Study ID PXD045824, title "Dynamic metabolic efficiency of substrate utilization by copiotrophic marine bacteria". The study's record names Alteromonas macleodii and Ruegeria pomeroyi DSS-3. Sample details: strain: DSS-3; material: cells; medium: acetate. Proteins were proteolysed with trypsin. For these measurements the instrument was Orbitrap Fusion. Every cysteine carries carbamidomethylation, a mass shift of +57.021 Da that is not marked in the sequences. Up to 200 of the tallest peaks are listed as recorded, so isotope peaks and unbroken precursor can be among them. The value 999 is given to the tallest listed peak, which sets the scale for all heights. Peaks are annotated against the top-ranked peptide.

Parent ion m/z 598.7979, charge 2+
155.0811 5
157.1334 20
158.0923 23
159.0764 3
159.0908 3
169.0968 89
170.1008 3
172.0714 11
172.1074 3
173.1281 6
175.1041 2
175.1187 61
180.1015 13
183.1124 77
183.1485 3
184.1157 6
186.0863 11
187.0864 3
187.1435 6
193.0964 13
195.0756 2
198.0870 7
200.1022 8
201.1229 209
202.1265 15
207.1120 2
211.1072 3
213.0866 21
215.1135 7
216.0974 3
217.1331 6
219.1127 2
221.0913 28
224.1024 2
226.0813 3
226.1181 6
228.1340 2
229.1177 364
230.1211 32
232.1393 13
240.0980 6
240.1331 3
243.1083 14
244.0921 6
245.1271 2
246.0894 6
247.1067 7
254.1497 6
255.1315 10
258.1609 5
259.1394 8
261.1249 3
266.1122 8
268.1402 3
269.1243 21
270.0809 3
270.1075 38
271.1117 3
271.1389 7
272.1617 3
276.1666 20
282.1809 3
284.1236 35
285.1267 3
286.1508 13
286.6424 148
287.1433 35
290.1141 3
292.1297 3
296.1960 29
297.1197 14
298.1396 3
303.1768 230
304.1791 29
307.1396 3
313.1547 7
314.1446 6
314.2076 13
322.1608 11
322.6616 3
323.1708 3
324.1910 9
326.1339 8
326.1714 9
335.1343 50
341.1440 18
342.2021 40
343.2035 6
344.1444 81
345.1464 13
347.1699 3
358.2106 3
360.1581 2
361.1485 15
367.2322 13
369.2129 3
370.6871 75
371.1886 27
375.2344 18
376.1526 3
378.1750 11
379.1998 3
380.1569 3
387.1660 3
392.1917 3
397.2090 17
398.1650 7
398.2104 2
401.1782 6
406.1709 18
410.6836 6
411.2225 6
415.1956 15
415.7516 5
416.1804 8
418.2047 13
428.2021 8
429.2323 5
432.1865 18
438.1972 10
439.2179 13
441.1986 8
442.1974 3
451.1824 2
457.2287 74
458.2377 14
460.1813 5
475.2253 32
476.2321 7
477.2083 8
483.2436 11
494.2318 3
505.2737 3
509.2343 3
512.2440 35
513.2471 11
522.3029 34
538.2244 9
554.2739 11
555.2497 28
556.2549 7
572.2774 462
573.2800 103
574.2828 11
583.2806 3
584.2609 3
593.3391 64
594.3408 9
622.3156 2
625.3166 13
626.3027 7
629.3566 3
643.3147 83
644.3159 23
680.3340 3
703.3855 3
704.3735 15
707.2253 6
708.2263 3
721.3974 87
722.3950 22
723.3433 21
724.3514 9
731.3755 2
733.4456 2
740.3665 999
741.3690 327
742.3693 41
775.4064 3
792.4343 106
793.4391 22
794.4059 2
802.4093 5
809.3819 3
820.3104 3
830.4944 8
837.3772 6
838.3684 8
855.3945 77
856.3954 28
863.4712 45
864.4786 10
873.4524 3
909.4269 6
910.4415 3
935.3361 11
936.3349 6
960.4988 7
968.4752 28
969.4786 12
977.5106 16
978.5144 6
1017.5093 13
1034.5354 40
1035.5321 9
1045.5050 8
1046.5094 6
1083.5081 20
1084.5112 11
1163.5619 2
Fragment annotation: {"175.1187": "y1", "232.1393": "y2", "303.1768": "y3", "418.2047": "y4", "475.2253": "y5", "572.2774": "y6", "286.6424": "y6²⁺", "643.3147": "y7", "322.1608": "y7²⁺", "740.3665": "y8", "370.6871": "y8²⁺", "855.3945": "y9", "428.2021": "y9²⁺", "968.4752": "y10", "1083.5081": "y11", "229.1177": "b2", "342.2021": "b3", "457.2287": "b4", "625.3166": "b6", "158.0923": "y1-NH3", "215.1135": "y2-NH3", "286.1508": "y3-NH3", "401.1782": "y4-NH3", "555.2497": "y6-NH3", "313.1547": "y7-H2O²⁺", "723.3433": "y8-NH3", "837.3772": "y9-H2O", "838.3684": "y9-NH3", "211.1072": "b2-H2O", "324.1910": "b3-H2O", "439.2179": "b4-H2O", "201.1229": "a2", "314.2076": "a3", "429.2323": "a4", "155.0811": "internal PG", "169.0968": "internal PA", "213.0866": "internal DP", "226.1181": "internal APG", "244.0921": "internal GDA", "270.1075": "internal PGD", "284.1236": "internal DPA", "323.1708": "internal PAPG", "326.1714": "internal LDP", "341.1440": "internal APGD", "344.1444": "internal DLD", "397.2090": "internal LDPA", "398.1650": "internal PGDAG", "438.1972": "internal PAPGD", "441.1986": "internal DLDP", "509.2343": "internal PAPGDA", "170.1008": "internal PA isotope", "202.1265": "a2 isotope", "230.1211": "b2 isotope", "271.1117": "internal PGD isotope", "285.1267": "internal DPA isotope", "287.1433": "y6²⁺ isotope", "304.1791": "y3 isotope", "322.6616": "y7²⁺ isotope", "343.2035": "b3 isotope", "345.1464": "internal DLD isotope", "371.1886": "y8²⁺ isotope", "398.2104": "internal LDPA isotope", "476.2321": "y5 isotope", "556.2549": "y6-NH3 isotope", "573.2800": "y6 isotope", "574.2828": "y6 2nd isotope", "644.3159": "y7 isotope", "724.3514": "y8-NH3 isotope", "741.3690": "y8 isotope", "742.3693": "y8 2nd isotope", "856.3954": "y9 isotope", "969.4786": "y10 isotope", "1084.5112": "y11 isotope"}
First choice: LDLDPAPGDAGR
Reliability: 99%
Not ruled out: none
Elemental formula: C50H81N15O19
Calculated monoisotopic mass: 1195.5833 Da
Precursor mass error: -1.7 ppm
Intensity explained: 75%
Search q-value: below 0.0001
Species: Ruegeria pomeroyi
Precursor neutral mass: 1195.581 Da
Order not fixed by the main ion series: none